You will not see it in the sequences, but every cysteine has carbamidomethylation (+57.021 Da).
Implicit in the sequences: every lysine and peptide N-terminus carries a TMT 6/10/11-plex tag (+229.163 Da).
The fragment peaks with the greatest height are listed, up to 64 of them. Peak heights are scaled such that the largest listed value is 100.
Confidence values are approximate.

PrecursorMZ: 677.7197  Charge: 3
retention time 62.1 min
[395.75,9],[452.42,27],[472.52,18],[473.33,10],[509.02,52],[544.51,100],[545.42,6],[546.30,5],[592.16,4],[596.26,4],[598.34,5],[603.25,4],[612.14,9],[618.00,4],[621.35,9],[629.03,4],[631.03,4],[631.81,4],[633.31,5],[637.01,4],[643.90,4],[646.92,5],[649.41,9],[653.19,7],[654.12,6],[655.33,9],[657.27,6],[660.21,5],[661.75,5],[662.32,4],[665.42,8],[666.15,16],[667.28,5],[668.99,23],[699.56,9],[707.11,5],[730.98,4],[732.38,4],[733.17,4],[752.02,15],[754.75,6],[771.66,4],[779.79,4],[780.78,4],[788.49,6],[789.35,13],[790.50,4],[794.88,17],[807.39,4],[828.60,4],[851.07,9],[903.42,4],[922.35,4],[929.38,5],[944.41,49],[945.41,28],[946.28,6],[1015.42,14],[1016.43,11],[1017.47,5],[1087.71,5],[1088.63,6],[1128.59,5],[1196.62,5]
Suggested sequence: HAGPVVLIAPDMQNALR [firm]
Modifications: only the fixed ones
Theoretical neutral mass: 2030.1298 Da
Precursor error: +3.7 ppm
Cleavages seen: 6 of 16
Source protein: Transcription-repair-coupling factor (mfd, P30958)
Residues: 38-54
Taxon: Escherichia coli
Precursor neutral mass: 2030.137 Da
Residues the ladder does not order: H1-P4, P10-D11, M12-R17
Annotation:
ion	m/z
y6	732.38
y8	944.41
y8^2	472.52
y9	1015.42
y10	1128.59
y11^2	621.35
b4	592.16
b6^2	395.75
b7	903.42
b7^2	452.42
b8^2	509.02
b9	1087.71
b9^2	544.51
y8 M+1	945.41
y9 M+1	1016.43

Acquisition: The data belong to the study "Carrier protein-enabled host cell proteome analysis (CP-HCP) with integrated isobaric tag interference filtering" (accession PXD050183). Derived from Escherichia coli. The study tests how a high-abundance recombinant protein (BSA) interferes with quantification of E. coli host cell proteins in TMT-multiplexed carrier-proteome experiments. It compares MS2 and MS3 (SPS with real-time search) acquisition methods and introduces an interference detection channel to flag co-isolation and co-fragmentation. For digestion, trypsin was used. The fragmentation method was CID, and the measurements were made on Orbitrap Fusion. Fragment m/z values are accurate only to about 0.5.